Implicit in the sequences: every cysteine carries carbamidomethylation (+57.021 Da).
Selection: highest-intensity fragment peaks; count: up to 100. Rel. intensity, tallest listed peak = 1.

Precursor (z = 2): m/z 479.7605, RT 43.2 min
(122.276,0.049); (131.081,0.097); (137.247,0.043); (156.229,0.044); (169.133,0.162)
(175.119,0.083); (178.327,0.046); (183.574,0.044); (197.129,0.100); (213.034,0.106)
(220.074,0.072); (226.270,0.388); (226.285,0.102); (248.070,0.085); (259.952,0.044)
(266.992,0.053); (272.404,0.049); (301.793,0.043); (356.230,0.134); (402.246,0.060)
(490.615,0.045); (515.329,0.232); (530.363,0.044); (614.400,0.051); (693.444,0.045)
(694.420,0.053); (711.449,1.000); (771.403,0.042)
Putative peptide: SCPVLLNR
How sure: 0.99
Chemical formula: C40H71N13O12S
Precursor error: -0.1 ppm
Bonds covered: 5 of 7
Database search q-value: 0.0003
Neutral mass: 957.506 Da
Order taken from the database: S1-C2, L6-N7
Fragment matches:
ion	m/z
int. PV-CO	169.133
y1	175.119
int. PV	197.129
a2	220.074
b2	248.070
y6²⁺	356.230
y3	402.246
y4	515.329
y5	614.400
y6-NH3	694.420
y6	711.449

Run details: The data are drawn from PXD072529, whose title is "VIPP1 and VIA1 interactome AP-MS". Species listed for the study: Synechocystis sp. PCC 6803 and Chlamydomonas reinhardtii. Protease for the digest: trypsin. Acquired with HCD fragmentation.